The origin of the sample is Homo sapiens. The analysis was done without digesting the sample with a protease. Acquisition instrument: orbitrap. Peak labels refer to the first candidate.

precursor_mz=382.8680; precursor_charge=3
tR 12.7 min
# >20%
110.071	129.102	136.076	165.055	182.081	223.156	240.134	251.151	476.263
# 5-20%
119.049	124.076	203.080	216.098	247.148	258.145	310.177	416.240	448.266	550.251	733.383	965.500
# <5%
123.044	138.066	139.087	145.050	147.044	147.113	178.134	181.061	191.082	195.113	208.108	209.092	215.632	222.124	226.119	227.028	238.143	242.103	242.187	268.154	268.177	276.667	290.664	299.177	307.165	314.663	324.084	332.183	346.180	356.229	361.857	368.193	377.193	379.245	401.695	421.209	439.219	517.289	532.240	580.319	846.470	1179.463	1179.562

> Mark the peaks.
182.081  y1+
310.177  y2+
439.219  y3+
251.151  b2+
379.245  b3+
247.148  b4++
580.319  b5+
290.664  b5++
421.209  y3-H2O+
550.251  y4-NH3+
476.263  b4-NH3+
238.143  b4-H2O++
346.180  b6-NH3++
223.156  a2+
377.193  parent-NH3+++
216.098  internal SQ
240.134  internal EK-H2O
242.187  internal LK
258.145  internal EK
356.229  internal LKN
110.071  imm(H)
136.076  imm(Y)

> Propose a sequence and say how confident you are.
HLKNSQEKY
Confidence: 99%

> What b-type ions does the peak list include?
b2, b3, b4 and b5.

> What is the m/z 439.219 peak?
At m/z 439.219 the ion is y3+, which denotes the last 3 residues (EKY), charge 1+.

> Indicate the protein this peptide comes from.
Dipeptidyl peptidase 1 (CTSC, P53634), residues 155 to 163.

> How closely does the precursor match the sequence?
The calculated value is m/z 382.8683, and the resulting error is -0.7 ppm.